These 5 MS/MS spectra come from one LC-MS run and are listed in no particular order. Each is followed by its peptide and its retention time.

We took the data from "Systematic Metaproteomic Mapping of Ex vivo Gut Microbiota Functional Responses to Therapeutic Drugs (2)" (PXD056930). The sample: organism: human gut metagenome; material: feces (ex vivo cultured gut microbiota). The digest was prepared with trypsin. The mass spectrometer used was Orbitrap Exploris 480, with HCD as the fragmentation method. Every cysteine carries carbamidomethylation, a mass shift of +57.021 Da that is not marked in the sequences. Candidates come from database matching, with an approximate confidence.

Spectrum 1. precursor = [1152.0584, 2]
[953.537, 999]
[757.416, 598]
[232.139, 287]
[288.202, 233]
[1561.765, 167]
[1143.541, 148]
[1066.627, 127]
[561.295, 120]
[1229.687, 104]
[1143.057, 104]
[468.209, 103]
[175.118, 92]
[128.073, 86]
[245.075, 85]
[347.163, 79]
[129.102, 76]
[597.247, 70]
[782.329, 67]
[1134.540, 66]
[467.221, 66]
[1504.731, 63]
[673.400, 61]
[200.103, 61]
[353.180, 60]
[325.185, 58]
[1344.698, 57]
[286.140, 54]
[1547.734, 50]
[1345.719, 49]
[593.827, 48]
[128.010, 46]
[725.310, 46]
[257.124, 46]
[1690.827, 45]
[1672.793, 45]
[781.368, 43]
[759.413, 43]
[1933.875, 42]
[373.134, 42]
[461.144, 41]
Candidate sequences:
* QAGLDEQGCDYIPVPVTIDGR 0.99
Identified fragments: {"y1": 175.118, "y2": 232.139, "y3": 347.163, "y5": 561.295, "y7": 757.416, "y9": 953.537, "y10": 1066.627, "y11": 1229.687, "y12": 1344.698, "y13": 1504.731, "y14": 1561.765, "y14++": 781.368, "y17": 1933.875, "b2": 200.103, "b3": 257.124, "y15-NH3": 1672.793, "b4-NH3": 353.180, "b5-H2O": 467.221, "b5-NH3": 468.209, "b6-NH3": 597.247, "b7-NH3": 725.310, "b8-NH3": 782.329, "precursor-H2O++": 1143.057, "precursor-NH3++": 1143.541, "internal DE": 245.075, "internal GLD": 286.140, "internal DEQ": 373.134, "internal QGCD": 461.144}
tR = 41.7 min

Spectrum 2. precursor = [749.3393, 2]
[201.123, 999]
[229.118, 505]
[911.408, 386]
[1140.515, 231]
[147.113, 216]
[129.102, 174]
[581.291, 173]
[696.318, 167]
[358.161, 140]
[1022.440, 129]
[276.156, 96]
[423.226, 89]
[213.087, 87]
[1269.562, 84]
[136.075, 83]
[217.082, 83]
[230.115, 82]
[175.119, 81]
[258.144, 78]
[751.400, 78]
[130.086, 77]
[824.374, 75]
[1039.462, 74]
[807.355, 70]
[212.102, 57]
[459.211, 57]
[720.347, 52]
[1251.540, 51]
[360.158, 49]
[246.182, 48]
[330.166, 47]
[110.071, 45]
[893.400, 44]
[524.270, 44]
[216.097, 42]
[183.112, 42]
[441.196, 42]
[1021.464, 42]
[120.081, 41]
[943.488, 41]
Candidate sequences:
* DLETQSQDGTFEK 0.99
Identified fragments: {"y1": 147.113, "y2": 276.156, "y3": 423.226, "y4": 524.270, "y5": 581.291, "y6": 696.318, "y7": 824.374, "y8": 911.408, "y9": 1039.462, "y10": 1140.515, "y11": 1269.562, "b2": 229.118, "b3": 358.161, "b4": 459.211, "y1-H2O": 129.102, "y1-NH3": 130.086, "y2-H2O": 258.144, "y7-NH3": 807.355, "y8-H2O": 893.400, "y9-H2O": 1021.464, "y9-NH3": 1022.440, "y11-H2O": 1251.540, "b4-H2O": 441.196, "a2": 201.123, "a3": 330.166, "internal TQ-H2O": 212.102, "internal QS": 216.097, "internal TQ": 230.115, "F immonium": 120.081}
tR = 20.3 min

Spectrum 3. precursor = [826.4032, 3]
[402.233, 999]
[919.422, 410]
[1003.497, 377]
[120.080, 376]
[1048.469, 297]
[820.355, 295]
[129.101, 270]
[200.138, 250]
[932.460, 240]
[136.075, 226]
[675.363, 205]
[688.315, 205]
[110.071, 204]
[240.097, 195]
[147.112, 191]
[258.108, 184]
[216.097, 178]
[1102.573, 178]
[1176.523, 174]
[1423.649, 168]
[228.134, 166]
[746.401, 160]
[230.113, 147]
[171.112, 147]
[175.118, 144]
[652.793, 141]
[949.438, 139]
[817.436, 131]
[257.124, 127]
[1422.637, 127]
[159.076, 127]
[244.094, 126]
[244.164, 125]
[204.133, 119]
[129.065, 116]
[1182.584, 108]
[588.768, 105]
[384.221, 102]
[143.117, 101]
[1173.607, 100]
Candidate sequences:
* SFFHTEAVEQQAVADAASSVPTGK 0.99
Identified fragments: {"y1": 147.112, "y2": 204.133, "y4": 402.233, "y7": 675.363, "y8": 746.401, "y9": 817.436, "y10": 932.460, "y11": 1003.497, "y12": 1102.573, "y13": 1173.607, "b7": 820.355, "b8": 919.422, "b9": 1048.469, "b10": 1176.523, "b10++": 588.768, "b11++": 652.793, "b12++": 688.315, "y1-H2O": 129.101, "y4-H2O": 384.221, "internal AV-CO": 143.117, "internal AS": 159.076, "internal AV": 171.112, "internal AAS": 230.113, "internal EQ-H2O": 240.097, "internal QQ": 257.124, "internal EQ": 258.108, "H immonium": 110.071, "F immonium": 120.080}
tR = 40.8 min

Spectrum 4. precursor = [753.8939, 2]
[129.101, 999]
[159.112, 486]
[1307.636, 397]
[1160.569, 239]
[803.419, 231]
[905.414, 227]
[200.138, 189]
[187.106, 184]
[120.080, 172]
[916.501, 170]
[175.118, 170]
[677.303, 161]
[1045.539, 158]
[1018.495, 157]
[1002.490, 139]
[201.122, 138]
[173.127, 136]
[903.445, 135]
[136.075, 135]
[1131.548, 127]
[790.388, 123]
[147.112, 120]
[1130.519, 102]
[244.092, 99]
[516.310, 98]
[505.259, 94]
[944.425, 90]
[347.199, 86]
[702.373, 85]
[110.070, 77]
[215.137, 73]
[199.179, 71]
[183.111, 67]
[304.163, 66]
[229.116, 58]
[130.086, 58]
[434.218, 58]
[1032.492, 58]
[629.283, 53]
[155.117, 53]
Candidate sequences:
* AKFDELTADLVER 0.99
Identified fragments: {"y1": 175.118, "y2": 304.163, "y4": 516.310, "y6": 702.373, "y7": 803.419, "y8": 916.501, "y9": 1045.539, "y10": 1160.569, "y11": 1307.636, "b2": 200.138, "b2-NH3": 183.111, "F immonium": 120.080}
tR = 36.5 min

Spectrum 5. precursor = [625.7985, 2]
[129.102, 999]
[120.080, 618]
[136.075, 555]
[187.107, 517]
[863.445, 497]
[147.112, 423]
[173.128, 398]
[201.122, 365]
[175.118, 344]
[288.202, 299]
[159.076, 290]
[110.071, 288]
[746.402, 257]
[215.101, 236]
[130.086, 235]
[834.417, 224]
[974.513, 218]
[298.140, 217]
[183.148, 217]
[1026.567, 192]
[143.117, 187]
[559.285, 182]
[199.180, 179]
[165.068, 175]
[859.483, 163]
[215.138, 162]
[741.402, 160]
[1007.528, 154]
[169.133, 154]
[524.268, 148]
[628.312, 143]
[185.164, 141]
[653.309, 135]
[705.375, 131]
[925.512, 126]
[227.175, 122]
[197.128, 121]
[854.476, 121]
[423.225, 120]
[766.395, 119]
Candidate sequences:
* TGNDPLETFEK 0.99
Identified fragments: {"y1": 147.112, "y3": 423.225, "y4": 524.268, "y5": 653.309, "y6": 766.395, "y7": 863.445, "b2": 159.076, "y1-H2O": 129.102, "y1-NH3": 130.086, "F immonium": 120.080}
tR = 31.2 min